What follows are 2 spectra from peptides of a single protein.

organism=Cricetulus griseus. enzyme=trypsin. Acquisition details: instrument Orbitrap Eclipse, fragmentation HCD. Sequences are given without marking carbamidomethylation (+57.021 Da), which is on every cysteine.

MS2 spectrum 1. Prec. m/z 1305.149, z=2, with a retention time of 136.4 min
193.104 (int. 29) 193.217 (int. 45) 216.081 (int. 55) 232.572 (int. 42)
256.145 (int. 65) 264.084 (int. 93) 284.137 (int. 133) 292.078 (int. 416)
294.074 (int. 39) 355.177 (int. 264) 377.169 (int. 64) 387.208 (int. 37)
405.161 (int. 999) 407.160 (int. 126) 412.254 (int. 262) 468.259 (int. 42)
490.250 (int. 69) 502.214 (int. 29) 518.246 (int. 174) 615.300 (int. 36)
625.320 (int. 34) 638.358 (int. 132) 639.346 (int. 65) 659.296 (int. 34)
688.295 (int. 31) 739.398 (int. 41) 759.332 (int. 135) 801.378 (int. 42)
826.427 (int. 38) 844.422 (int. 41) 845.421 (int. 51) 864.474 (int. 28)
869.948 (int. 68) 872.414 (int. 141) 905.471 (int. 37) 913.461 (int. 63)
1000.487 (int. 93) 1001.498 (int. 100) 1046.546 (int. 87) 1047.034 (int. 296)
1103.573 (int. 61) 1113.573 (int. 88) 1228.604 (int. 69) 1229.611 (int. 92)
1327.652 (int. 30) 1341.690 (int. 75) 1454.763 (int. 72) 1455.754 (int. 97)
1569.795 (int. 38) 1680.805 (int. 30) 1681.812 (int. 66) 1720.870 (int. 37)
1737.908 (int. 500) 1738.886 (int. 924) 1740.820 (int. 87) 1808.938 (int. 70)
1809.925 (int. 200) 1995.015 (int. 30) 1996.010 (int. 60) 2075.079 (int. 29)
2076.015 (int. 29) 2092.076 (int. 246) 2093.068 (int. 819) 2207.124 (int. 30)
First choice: CMLLPWAPADLLDLSSSTPEPPAK
Certainty: confident, 99%
Peak identities: {"405.161": "b(3)", "1737.908": "y(17)", "292.078": "b(2)", "355.177": "int(PWA)", "412.254": "y(4)", "2092.076": "y(20)", "518.246": "b(4)", "872.414": "b(7)", "284.137": "int(PW)", "638.358": "y(6)", "1001.498": "y(10) iso1", "1455.754": "y(14) iso1", "264.084": "a(2)", "1000.487": "y(10)", "1229.611": "y(12) iso1", "1113.573": "y(11)", "1046.546": "y(20)++", "1341.690": "y(13)", "1454.763": "y(14)", "1808.938": "y(18)", "490.250": "a(4)", "1228.604": "y(12)", "256.145": "int(PW-CO)", "377.169": "a(3)", "913.461": "y(9)", "1996.010": "y(19) iso1", "801.378": "b(6)", "468.259": "int(LPWA)", "739.398": "y(7)", "844.422": "a(7)", "826.427": "y(8)", "1569.795": "y(15)", "1720.870": "y(17)-NH3", "615.300": "b(5)", "625.320": "int(PADLLD)", "1995.015": "y(19)"}

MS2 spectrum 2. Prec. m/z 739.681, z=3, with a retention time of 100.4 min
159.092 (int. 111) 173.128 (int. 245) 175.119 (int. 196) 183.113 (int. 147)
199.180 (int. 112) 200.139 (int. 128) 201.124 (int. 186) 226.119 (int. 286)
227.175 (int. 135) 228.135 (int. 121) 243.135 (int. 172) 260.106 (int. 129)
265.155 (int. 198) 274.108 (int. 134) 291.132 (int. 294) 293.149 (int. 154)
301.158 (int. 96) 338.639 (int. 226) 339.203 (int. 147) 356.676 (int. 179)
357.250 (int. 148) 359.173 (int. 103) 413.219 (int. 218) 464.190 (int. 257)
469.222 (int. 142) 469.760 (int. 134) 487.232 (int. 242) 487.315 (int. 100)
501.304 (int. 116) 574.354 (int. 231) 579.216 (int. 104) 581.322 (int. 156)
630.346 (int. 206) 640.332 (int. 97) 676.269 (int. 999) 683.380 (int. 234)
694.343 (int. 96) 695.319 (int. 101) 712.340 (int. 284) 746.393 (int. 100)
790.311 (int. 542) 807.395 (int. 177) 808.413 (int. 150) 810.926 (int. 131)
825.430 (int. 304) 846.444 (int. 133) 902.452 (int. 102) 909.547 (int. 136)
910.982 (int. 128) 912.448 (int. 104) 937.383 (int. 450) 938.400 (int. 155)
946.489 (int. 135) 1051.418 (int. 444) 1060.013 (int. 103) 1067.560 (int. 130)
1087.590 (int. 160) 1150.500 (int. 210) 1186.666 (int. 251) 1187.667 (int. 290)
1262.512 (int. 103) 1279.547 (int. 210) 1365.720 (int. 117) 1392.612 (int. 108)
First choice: QVMQPQILEVNFNPDCER
Certainty: confident, 99%
Peak identities: {"676.269": "y(5)", "790.311": "y(6)", "937.383": "y(7)", "1051.418": "y(8)", "825.430": "b(7)", "226.119": "int(QP)", "712.340": "b(6)", "464.190": "y(3)", "487.232": "b(4)", "338.639": "y(5)++", "1150.500": "y(9)", "1279.547": "y(10)", "175.119": "y(1)", "243.135": "int(LE)", "808.413": "b(7)-NH3", "339.203": "int(PQI)", "469.222": "b(4)-H2O", "227.175": "int(IL)", "1067.560": "b(9)", "260.106": "int(MQ)", "200.139": "a(2)", "228.135": "b(2)", "199.180": "int(IL-CO)", "1392.612": "y(11)", "579.216": "y(4)", "359.173": "b(3)", "1262.512": "y(10)-NH3", "695.319": "b(6)-NH3", "694.343": "b(6)-H2O"}

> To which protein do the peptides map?
Tubulin tyrosine ligase-like family, member 12 (Ttll12, G3HXU0).

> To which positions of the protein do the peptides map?
CMLLPWAPADLLDLSSSTPEPPAK (265-288), QVMQPQILEVNFNPDCER (608-625).

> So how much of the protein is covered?
Coverage: 42 of 655 residues, 6%.